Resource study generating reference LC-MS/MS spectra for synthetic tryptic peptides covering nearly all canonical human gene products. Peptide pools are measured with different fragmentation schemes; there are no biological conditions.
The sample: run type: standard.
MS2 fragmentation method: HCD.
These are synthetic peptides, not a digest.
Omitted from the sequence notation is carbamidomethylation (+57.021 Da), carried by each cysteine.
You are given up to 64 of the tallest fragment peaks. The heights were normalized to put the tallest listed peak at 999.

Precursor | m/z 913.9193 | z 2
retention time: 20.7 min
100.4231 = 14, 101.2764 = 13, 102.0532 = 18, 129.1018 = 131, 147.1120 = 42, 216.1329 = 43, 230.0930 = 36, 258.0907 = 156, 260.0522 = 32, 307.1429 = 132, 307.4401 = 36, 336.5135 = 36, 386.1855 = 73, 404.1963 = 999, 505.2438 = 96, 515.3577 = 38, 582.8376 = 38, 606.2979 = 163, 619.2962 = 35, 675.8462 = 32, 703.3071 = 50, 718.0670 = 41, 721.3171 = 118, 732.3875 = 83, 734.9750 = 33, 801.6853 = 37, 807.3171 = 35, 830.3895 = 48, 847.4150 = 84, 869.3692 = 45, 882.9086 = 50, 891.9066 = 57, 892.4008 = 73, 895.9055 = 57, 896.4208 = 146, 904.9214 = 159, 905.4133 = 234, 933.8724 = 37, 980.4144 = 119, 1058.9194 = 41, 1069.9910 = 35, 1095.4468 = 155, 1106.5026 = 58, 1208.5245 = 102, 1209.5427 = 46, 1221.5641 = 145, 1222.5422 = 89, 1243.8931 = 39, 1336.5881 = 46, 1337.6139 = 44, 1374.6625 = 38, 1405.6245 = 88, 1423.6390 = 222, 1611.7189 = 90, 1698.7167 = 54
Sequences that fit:
1) KSTSSQLDCVDTTPCK	confident
Modifications: only the fixed ones; Chemical formula: C72H123N21O30S2; Stretches of unproven order: T3-S5, C9-V10
Marked peaks: 129.1018 y1-H2O, 147.1120 y1, 216.1329 b2, 258.0907 PC internal, 307.1429 y2, 386.1855 y3-H2O, 404.1963 y3, 505.2438 y4, 606.2979 y5, 619.2962 b6, 703.3071 y6-H2O, 721.3171 y6, 732.3875 b7, 830.3895 b8-NH3, 847.4150 b8, 904.9214 p-H2O²⁺, 905.4133 p-NH3²⁺, 980.4144 y8, 1095.4468 y9, 1106.5026 b10, 1208.5245 y10, 1336.5881 y11, 1405.6245 b13-H2O, 1423.6390 b13, 1611.7189 y14, 1698.7167 y15